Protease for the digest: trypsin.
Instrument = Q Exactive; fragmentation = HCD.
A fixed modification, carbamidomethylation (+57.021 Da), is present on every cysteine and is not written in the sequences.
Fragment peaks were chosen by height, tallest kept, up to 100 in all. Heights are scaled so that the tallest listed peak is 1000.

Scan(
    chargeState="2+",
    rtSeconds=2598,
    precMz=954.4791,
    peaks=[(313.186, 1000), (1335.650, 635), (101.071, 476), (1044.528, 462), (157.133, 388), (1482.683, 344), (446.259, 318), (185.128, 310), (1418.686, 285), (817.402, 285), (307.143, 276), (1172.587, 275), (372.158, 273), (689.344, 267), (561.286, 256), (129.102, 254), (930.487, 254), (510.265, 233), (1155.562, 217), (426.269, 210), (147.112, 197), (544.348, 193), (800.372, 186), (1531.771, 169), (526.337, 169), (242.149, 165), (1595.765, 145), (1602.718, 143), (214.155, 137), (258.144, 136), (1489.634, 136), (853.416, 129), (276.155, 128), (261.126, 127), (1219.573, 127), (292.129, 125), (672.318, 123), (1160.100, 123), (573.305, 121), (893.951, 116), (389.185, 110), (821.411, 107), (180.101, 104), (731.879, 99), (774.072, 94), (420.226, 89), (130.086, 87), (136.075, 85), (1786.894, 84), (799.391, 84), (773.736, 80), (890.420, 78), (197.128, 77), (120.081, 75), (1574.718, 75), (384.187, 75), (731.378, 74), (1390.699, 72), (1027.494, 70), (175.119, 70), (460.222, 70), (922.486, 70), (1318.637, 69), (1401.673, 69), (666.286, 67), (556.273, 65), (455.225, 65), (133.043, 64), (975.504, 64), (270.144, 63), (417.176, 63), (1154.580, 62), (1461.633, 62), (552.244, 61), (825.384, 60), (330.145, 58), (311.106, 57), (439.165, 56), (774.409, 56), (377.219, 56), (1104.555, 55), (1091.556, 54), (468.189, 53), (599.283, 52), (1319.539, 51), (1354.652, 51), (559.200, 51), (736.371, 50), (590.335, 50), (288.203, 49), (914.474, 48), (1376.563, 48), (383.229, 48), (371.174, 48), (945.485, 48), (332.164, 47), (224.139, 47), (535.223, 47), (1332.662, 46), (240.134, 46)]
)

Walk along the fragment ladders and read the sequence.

Given a precursor m/z of 954.4791 and a charge of 2+, the neutral mass equals 1906.944 Da.

y series, C-terminal residue first, counted from water plus a proton (19.018):
y1 147.112: +128.094 = K
y2 276.155: +129.043 = E
y4 446.259: +170.104 = a mass that would fit A + V, or G + L/I
y5 561.286: +115.027 = D
y6 689.344: +128.058 = Q
y7 817.402: +128.058 = Q
y8 930.487: +113.085 = L/I
y9 1044.528: +114.041 = N
y10 1172.587: +128.059 = Q
y11 1335.650: +163.063 = Y
y12 1482.683: +147.033 = M(+15.99)
y13 1595.765: +113.082 = L/I
Whole peptide (MH+) minus the last y ion: 312.19 = maybe R + R

With a proton (1.007) as the starting point, the b ladder from the N-terminus reads:
b2 185.128: +184.121 = a mass that would fit A + L/I
b3 313.186: +128.058 = Q
b4 426.269: +113.083 = L/I
b5 573.305: +147.036 = M(+15.99)
b6 736.371: +163.066 = Y
b? 1091.556: +355.185 = a stretch that the mass alone does not identify

So far the sequence reads [184.121]QLM[Oxidation]YQNLQQD[170.104]EK, with masses in place of the unread parts. Read L as L or I.

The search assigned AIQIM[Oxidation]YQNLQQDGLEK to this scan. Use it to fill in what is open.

The gap of 184.121 is AI, calculated 184.121.
The gap of 170.104 is GL, calculated 170.106.
Whole peptide: calculated 1906.946 Da, measured 1906.944.

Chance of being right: 0.99
Peak annotations: Q immonium at 101.071, y1-H2O at 129.102, y1-NH3 at 130.086, Y immonium at 136.075, y1 at 147.112, a2 at 157.133, b2 at 185.128, internal-IQ-CO at 214.155, internal-IQ at 242.149, y2-H2O at 258.144, internal-IM[Oxidation] at 261.126, y2 at 276.155, internal-YQ at 292.129, internal-M[Oxidation]Y at 311.106, b3 at 313.186, internal-QIM[Oxidation] at 389.185, b4 at 426.269, internal-M[Oxidation]YQ at 439.165, y4 at 446.259, internal-QIM[Oxidation]Y at 552.244, b5-NH3 at 556.273, y5 at 561.286, b5 at 573.305, y6-NH3 at 672.318, y6 at 689.344, b6 at 736.371, y7-H2O at 799.391, y7-NH3 at 800.372, y7 at 817.402, y14-H2O++ at 853.416, b8-CH4SO at 914.474, y8 at 930.487, y9-NH3 at 1027.494, y9 at 1044.528, b9 at 1091.556, y10-H2O at 1154.580, y10-NH3 at 1155.562, y10 at 1172.587, y11 at 1335.650, y12-CH4SO at 1418.686, y12 at 1482.683, y13-CH4SO at 1531.771, y13 at 1595.765